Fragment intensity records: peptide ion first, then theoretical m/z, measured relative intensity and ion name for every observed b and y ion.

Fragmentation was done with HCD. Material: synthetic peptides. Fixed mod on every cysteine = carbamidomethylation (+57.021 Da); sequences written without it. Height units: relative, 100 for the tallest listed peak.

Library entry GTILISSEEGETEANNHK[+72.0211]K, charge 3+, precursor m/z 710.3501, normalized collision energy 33
147.113; 31 = y1
159.076; 12 = b2
272.160; 79 = b3
347.229; 39 = y2
385.245; 59 = b4
392.209; 5 = y6(2+)
484.288; 23 = y3
498.329; 5 = b5
598.331; 15 = y4
600.286; 20 = y10(2+)
664.807; 26 = y11(2+)
712.374; 32 = y5
729.329; 12 = y12(2+)
772.845; 40 = y13(2+)
783.411; 45 = y6
816.361; 100 = y14(2+)
872.903; 47 = y15(2+)
912.453; 38 = y7
929.445; 22 = y16(2+)
1013.501; 76 = y8
1142.544; 18 = y9
1199.565; 70 = y10
1328.608; 28 = y11
1457.650; 6 = y12
1544.682; 7 = y13
1631.714; 15 = y14

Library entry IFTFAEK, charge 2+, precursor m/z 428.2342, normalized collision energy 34
147.113; 51 = y1
261.160; 18 = b2
276.155; 50 = y2
347.193; 93 = y3
494.261; 54 = y4
595.309; 100 = y5
742.377; 73 = y6

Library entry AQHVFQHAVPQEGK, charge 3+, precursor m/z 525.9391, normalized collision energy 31
147.113; 25 = y1
200.103; 23 = b2
204.134; 37 = y2
279.648; 11 = y5(2+)
329.182; 3 = y6(2+)
333.177; 16 = y3
337.162; 22 = b3
424.712; 29 = b7(2+)
433.230; 25 = y8(2+)
436.230; 15 = b4
460.230; 38 = b8(2+)
461.235; 11 = y4
497.259; 8 = y9(2+)
509.764; 15 = b9(2+)
558.288; 100 = y5
558.291; 100 = b10(2+)
570.793; 12 = y10(2+)
583.299; 18 = b5
620.328; 15 = y11(2+)
622.320; 3 = b11(2+)
657.357; 29 = y6
686.841; 1 = b12(2+)
688.857; 38 = y12(2+)
711.357; 16 = b6
715.352; 1 = b13(2+)
728.394; 19 = y7
865.453; 9 = y8
919.453; 2 = b8
993.511; 1 = y9
1018.522; 8 = b9
1140.580; 7 = y10
1239.648; 1 = y11

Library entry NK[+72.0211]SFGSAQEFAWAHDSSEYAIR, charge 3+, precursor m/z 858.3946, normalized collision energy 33
175.119; 16 = y1
288.203; 4 = y2
315.166; 100 = b2
326.177; 2 = y5(2+)
359.240; 6 = y3
402.198; 17 = b3
511.233; 1 = b9(2+)
522.303; 11 = y4
539.252; 13 = y9(2+)
574.770; 5 = y10(2+)
651.346; 3 = y5
667.810; 8 = y11(2+)
703.328; 8 = y12(2+)
738.378; 9 = y6
776.863; 11 = y13(2+)
825.410; 36 = y7
892.416; 1 = b8
905.413; 5 = y15(2+)
940.437; 39 = y8
940.932; 10 = y16(2+)
984.448; 8 = y17(2+)
1012.958; 26 = y18(2+)
1021.458; 1 = b9
1077.496; 66 = y9
1086.493; 15 = y19(2+)
1130.009; 24 = y20(2+)
1148.533; 69 = y10
1334.612; 48 = y11
1405.650; 34 = y12
1552.718; 18 = y13
1681.760; 10 = y14
1809.819; 3 = y15

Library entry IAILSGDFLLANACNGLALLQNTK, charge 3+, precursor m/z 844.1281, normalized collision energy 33
147.113; 46 = y1
181.605; 92 = y3(2+)
185.128; 100 = b2
298.213; 80 = b3
362.203; 28 = y3
411.297; 20 = b4
490.262; 43 = y4
603.346; 73 = y5
716.430; 93 = y6
787.467; 86 = y7
817.445; 54 = b8
930.529; 55 = b9
957.573; 29 = y9
988.517; 19 = y18(2+)
1043.614; 22 = b10
1071.616; 42 = y10
1231.646; 20 = y11

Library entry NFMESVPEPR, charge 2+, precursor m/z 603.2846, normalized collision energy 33
175.119; 18 = y1
262.119; 35 = b2
272.172; 61 = y2
393.159; 22 = b3
401.214; 2 = y3
498.267; 75 = y4
522.202; 2 = b4
597.336; 14 = y5
684.367; 60 = y6
813.410; 73 = y7
944.451; 100 = y8
1091.519; 3 = y9

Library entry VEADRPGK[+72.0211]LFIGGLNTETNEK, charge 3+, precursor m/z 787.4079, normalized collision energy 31
147.113; 15 = y1
229.118; 45 = b2
276.155; 9 = y2
300.155; 7 = b3
390.198; 9 = y3
463.241; 44 = b8(2+)
491.246; 20 = y4
503.246; 3 = y9(2+)
519.783; 49 = b9(2+)
571.283; 10 = b5
588.299; 4 = y11(2+)
593.317; 22 = b10(2+)
620.289; 11 = y5
649.859; 7 = b11(2+)
668.336; 1 = b6
678.370; 2 = b12(2+)
706.880; 7 = b13(2+)
718.375; 1 = y13(2+)
721.336; 16 = y6
725.358; 5 = b7
818.433; 1 = y14(2+)
835.379; 32 = y7
895.470; 5 = y16(2+)
925.474; 19 = b8
948.463; 7 = y8
986.013; 2 = b18(2+)
1005.485; 25 = y9
1031.034; 4 = y18(2+)
1038.558; 39 = b9
1062.506; 100 = y10
1066.553; 20 = y19(2+)
1107.556; 1 = b20(2+)
1131.074; 5 = y20(2+)
1175.590; 21 = y11
1185.626; 33 = b10
1298.710; 3 = b11
1322.659; 7 = y12
1355.732; 5 = b12
1412.753; 2 = b13
1525.837; 1 = b14
1639.880; 1 = b15

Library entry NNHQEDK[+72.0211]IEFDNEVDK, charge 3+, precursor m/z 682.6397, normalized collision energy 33
147.113; 16 = y1
229.093; 3 = b2
262.140; 31 = y2
361.208; 24 = y3
366.152; 16 = b3
433.698; 2 = y7(2+)
469.702; 25 = b7(2+)
490.251; 11 = y4
494.211; 22 = b4
526.244; 1 = b8(2+)
590.765; 2 = b9(2+)
604.294; 35 = y5
623.253; 19 = b5
664.299; 1 = b10(2+)
719.321; 45 = y6
738.280; 61 = b6
866.389; 83 = y7
938.396; 99 = b7
995.432; 100 = y8
1051.480; 16 = b8
1108.516; 24 = y9
1180.523; 9 = b9